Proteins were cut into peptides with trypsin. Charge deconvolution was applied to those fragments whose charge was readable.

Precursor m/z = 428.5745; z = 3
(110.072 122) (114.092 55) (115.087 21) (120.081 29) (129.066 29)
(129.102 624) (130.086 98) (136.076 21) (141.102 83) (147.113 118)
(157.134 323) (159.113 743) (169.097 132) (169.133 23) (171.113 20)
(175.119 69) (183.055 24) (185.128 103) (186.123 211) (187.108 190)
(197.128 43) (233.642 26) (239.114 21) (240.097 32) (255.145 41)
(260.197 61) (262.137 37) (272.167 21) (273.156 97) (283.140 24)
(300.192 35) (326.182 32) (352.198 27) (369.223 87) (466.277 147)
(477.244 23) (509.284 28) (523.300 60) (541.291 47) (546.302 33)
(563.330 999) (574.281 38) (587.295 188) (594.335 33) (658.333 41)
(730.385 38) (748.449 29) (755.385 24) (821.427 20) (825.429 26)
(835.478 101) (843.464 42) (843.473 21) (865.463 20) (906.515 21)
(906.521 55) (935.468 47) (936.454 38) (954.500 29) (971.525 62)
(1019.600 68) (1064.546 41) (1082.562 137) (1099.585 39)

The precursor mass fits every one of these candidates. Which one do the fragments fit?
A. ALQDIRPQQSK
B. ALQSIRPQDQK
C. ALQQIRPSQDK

Best fit: C
Matched b and y ions by option: 5 for A, 4 for B and 8 for C.

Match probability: 0.99
Labelled peaks:
y1-H2O	129.10
y1-NH3	130.09
y1	147.11
a2	157.13
b2	185.13
y2	262.14
y9-H2O(2+)	541.29
y5	574.28
y6	730.39
y7	843.47
y8-NH3	954.50
y8	971.53
y9-NH3	1082.56
y9	1099.59